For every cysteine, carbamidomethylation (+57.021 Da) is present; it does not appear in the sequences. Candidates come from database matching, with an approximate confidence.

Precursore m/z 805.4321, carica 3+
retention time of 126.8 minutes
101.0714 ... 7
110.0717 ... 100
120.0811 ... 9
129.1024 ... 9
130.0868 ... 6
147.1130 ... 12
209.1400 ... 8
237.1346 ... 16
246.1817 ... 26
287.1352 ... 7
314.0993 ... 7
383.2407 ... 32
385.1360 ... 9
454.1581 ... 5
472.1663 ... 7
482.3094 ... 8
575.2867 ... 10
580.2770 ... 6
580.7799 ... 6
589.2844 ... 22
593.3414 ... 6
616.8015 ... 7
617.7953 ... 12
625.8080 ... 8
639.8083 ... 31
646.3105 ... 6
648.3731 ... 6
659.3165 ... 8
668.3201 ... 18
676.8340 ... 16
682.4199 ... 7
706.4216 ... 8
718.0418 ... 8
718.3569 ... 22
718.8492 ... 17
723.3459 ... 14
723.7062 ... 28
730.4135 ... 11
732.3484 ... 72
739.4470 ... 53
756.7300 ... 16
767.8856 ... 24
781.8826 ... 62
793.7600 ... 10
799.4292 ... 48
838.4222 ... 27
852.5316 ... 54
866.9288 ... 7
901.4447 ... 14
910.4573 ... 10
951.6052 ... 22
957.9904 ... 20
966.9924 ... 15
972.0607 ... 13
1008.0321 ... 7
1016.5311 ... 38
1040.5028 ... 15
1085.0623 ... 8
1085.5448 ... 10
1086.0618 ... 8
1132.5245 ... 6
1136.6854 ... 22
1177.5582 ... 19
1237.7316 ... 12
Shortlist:
1) [-17.0265]-QDSASPIRTTHTGQVLGSLVHVK: confident, 99%
Mods: cyclisation to pyroglutamate on the N-terminus
Formula: C104H172N32O34
Theoretical neutral mass: 2413.2714 Da
Error: +1.3 ppm
Share of listed intensity explained: 78%
Bonds covered: 16 of 22
Protein: Cocaine esterase (CES2, O00748)
Position in protein: 27-49
Protein's organism: Homo sapiens
Precursor neutral mass: 2413.274 Da
Residues the ladder does not order: Q1-S3, P6-T10
Ion assignments: 101.0714 imm Q, 110.0717 imm H, 129.1024 y1-H2O, 130.0868 y1-NH3, 147.1130 y1, 209.1400 VH-CO internal, 237.1346 VH internal, 246.1817 y2, 287.1352 TGQ internal, 314.0993 b3, 383.2407 y3, 385.1360 b4, 454.1581 b5-H2O, 472.1663 b5, 482.3094 y4, 580.2770 b11-H2O++, 580.7799 b11-H2O++ 13C, 589.2844 b11++, 639.8083 b12++, 659.3165 b13-H2O++, 668.3201 b13++, 682.4199 y6, 723.3459 b14-H2O++, 732.3484 b14++, 739.4470 y7, 781.8826 b15++, 799.4292 parent-H2O+++, 838.4222 b16++, 852.5316 y8, 866.9288 b17++, 901.4447 b18-H2O++, 910.4573 b18++, 951.6052 y9, 957.9904 b19-H2O++, 966.9924 b19++, 972.0607 y18++, 1016.5311 b20++, 1040.5028 b10, 1085.0623 b21++, 1136.6854 y11, 1177.5582 b11, 1237.7316 y12

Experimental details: The sample was sourced from Homo sapiens. The sample: method: Q Exactive, LC-MS/MS. The peptide ions were fragmented by HCD.